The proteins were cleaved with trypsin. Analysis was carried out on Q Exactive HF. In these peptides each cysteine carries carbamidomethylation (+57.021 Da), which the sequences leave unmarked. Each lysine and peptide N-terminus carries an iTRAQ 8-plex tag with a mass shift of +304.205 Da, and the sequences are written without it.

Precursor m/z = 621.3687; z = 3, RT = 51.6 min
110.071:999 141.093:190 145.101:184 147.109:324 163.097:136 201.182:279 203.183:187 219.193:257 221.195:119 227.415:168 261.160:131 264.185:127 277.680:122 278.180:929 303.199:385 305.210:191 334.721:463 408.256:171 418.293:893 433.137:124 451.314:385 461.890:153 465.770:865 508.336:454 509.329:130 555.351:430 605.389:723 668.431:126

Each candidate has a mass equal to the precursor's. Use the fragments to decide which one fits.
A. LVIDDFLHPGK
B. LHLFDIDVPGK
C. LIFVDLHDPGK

B, which is LHLFDIDVPGK. b and y ions matched to peaks: 5 for A, 11 for B and 5 for C.

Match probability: 99%
Identified fragments:
- y1+, 451.314
- y2+, 508.336
- y3+, 605.389
- y3++, 303.199
- b1+, 418.293
- b2+, 555.351
- b2++, 278.180
- b3+, 668.431
- b3++, 334.721
- b4++, 408.256
- b5++, 465.770
- internal LF, 261.160
- immonium H, 110.071
- whole tag, 305.210